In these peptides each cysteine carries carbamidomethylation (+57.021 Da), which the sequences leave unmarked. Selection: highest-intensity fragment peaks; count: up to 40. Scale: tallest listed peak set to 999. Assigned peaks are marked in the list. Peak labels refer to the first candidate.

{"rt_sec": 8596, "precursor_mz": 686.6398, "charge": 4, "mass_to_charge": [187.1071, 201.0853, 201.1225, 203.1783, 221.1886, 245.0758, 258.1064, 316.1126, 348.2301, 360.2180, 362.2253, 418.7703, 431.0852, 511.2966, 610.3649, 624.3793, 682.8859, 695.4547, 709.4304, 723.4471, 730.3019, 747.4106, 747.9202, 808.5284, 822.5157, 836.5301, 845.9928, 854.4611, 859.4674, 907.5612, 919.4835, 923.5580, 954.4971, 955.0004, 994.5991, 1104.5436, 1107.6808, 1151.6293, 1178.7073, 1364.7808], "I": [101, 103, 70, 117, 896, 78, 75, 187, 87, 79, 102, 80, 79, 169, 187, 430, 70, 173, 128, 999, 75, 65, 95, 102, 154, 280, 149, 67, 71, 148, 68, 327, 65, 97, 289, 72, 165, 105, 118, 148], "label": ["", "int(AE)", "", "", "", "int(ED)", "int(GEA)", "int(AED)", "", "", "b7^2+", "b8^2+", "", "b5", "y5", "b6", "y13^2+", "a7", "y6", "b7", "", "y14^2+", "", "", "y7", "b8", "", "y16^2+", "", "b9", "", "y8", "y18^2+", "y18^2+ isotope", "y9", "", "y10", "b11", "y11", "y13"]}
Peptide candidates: {"SGRPLLVIAEDVEGEALATLVVNHIK": "99%"}
Mods: none
Molecular formula: C122H207N33O38
Monoisotopic mass: 2742.5280 Da
Share of listed intensity explained: 70%
Backbone bonds with an ion: 16 of 25
Taxon: Aquifex aeolicus
Precursor neutral mass: 2742.530 Da

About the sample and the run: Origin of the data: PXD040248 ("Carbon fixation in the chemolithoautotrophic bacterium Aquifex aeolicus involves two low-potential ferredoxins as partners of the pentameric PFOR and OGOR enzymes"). Species: Aquifex aeolicus. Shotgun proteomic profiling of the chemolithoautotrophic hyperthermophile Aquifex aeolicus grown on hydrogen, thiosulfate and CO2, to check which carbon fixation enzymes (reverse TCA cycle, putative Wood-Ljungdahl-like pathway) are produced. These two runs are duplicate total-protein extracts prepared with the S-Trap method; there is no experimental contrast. Proteolysis: trypsin. Precursors were fragmented using HCD; instrument: Q Exactive.